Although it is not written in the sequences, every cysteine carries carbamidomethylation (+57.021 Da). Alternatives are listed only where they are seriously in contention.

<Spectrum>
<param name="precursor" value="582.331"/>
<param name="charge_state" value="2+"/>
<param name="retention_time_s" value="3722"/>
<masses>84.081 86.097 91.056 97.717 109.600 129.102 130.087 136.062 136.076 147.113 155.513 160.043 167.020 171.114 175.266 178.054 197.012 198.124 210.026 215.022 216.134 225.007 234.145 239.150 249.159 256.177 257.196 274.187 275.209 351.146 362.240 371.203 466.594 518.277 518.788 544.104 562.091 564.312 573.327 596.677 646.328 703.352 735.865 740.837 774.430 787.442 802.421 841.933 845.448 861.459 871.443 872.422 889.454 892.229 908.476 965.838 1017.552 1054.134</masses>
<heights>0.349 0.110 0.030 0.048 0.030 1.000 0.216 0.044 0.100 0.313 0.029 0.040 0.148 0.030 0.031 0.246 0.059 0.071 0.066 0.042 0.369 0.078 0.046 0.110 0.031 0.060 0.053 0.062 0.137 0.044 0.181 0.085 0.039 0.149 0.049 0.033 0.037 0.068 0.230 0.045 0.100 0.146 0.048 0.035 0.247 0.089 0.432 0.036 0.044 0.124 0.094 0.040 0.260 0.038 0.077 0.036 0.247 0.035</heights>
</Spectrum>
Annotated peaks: 84.081 [Imm-K-NH3], 129.102 [y1-H2O], 130.087 [y1-NH3], 147.113 [y1], 198.124 [internal SK-H2O], 216.134 [internal SK], 239.150 [b2-NH3], 256.177 [b2], 257.196 [y2-H2O], 275.209 [y2], 362.240 [y3], 371.203 [b3], 518.277 [b4], 573.327 [precursor-H2O²⁺], 646.328 [b5], 703.352 [b6], 774.430 [a7], 802.421 [b7], 861.459 [a8], 871.443 [b8-H2O], 872.422 [b8-NH3], 889.454 [b8], 908.476 [y8], 1017.552 [b9]
Candidate peptides:
1. VRDFQGVSKK (0.99)
Modifications: none | Elemental formula: C51H86N16O15 | Monoisotopic mass: 1162.6459 Da | Bonds covered: 8 of 9 | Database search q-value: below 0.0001 | From protein: Large ribosomal subunit protein uL5 (rplE, Q99S33) | Residues: 111-120 | Taxon: Staphylococcus aureus | Order not shown by the fragments: V1-R2

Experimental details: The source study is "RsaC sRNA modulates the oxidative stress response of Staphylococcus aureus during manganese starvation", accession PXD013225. Sample organism: Staphylococcus aureus. Experimental condition: material: cytoplasmic proteins; method: label-free nanoLC-MS/MS. The peptides result from digestion with trypsin.